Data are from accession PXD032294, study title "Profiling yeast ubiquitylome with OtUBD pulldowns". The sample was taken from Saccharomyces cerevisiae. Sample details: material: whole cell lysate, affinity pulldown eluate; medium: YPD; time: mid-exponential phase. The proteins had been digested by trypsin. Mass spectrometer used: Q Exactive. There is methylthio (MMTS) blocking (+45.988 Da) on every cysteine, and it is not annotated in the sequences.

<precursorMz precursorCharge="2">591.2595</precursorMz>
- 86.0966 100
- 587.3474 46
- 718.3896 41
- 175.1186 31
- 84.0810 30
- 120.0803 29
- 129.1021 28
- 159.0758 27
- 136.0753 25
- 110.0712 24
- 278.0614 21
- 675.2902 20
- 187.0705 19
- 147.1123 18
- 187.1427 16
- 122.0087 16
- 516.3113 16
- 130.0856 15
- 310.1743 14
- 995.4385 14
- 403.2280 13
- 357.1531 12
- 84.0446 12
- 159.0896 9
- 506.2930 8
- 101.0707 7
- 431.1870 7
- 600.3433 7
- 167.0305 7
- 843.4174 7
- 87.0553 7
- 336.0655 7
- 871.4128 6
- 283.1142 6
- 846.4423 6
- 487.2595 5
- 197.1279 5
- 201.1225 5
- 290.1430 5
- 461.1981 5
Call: DACQMALLDR, probability 99%
Elemental formula: C46H80N14O16S3; Share of listed intensity explained: 52%; Bond coverage: 8 of 9; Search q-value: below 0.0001; From protein: Alpha-factor-transporting ATPase (STE6, P12866); Position in protein: 477-486; Protein's organism: Saccharomyces cerevisiae; Order not fixed by the main ion series: D1-A2
Assigned peaks:
86.0966 → imm. L/I
587.3474 → y_5
718.3896 → y_6
175.1186 → y_1
159.0758 → a_2
278.0614 → int CQ
187.0705 → b_2
516.3113 → y_4
995.4385 → y_8
403.2280 → y_3
84.0446 → imm. Q-NH3
101.0707 → imm. Q
336.0655 → b_3
846.4423 → y_7
290.1430 → y_2